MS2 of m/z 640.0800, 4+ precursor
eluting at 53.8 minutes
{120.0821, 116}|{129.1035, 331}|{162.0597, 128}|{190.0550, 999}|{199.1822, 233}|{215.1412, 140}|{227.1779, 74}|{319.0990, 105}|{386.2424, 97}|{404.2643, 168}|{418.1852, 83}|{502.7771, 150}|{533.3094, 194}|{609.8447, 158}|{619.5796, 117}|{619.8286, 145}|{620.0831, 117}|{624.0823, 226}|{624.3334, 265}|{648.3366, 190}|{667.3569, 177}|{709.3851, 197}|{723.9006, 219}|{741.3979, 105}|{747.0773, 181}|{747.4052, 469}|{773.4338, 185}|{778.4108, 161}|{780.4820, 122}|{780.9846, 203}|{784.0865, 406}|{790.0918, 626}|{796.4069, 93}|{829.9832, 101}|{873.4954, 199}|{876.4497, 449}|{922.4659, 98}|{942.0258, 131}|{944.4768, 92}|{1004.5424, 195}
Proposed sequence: [+42.0106]-M[+15.9949]ELNEHSLVIDTLKEVDETRK - confident, 99%
PTMs: acetylation on the N-terminus and oxidation on M1
Formula: C108H181N29O40S
Calculated monoisotopic mass: 2556.2741 Da
Precursor mass error: +6.5 ppm
From protein: Prefoldin subunit 2 (PFDN2, Q9UHV9)
Location: 49-69
Protein's organism: Homo sapiens
Measured neutral mass: 2556.291 Da
Residues the ladder does not order: N4-E5, T12-L13, T19-K21
Fragment matches: b1+ = 190.06 | y20+++ = 790.09 | y6+ = 747.41 | y7+ = 876.45 | y1-H2O+ = 129.10 | precursor-CH4SO++++ M+1 = 624.33 | precursor-CH4SO++++ = 624.08 | y12++ = 723.90 | y15++ = 873.50 | y18+++ = 709.39 | y8+ = 1004.54 | y4+ = 533.31 | y5+ = 648.34 | y13++ = 773.43 | y19+++ = 747.08 | y11++ = 667.36 | y3+ = 404.26 | y10++ = 609.84 | y8++ = 502.78 | internal TL = 215.14 | y16++ = 942.03 | a1+ = 162.06 | b2+ = 319.10 | y14++ = 829.98

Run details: The biological material was derived from Homo sapiens. Peptides were fragmented with HCD.